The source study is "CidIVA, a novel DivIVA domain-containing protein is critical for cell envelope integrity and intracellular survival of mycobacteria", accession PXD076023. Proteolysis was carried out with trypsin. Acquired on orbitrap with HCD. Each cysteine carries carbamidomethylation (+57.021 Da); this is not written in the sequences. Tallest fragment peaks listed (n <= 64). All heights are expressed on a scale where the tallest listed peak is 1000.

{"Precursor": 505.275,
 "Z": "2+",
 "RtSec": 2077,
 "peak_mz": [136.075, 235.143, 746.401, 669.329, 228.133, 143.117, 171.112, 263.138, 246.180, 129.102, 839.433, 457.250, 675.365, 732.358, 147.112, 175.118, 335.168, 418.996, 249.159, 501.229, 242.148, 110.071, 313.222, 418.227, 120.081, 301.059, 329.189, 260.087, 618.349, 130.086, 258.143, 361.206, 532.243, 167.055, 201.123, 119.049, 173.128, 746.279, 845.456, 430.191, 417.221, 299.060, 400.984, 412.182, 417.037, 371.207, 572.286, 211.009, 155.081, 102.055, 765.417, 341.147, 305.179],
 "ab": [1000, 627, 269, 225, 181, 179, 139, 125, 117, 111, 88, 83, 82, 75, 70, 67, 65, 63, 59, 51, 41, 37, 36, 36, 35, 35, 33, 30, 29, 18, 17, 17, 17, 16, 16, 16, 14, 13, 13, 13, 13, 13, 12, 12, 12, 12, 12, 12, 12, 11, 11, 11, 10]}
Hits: {"AVGLPDQPGR": 0.99}
Mods: none
Chemical formula: C43H72N14O14
Bonds covered: 6 of 9
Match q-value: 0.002
Marked peaks:
* 143.117 = a2
* 171.112 = b2
* 175.118 = y1
* 228.133 = b3
* 329.189 = y3
* 335.168 = y6++
* 457.250 = y4
* 669.329 = y6
* 839.433 = y8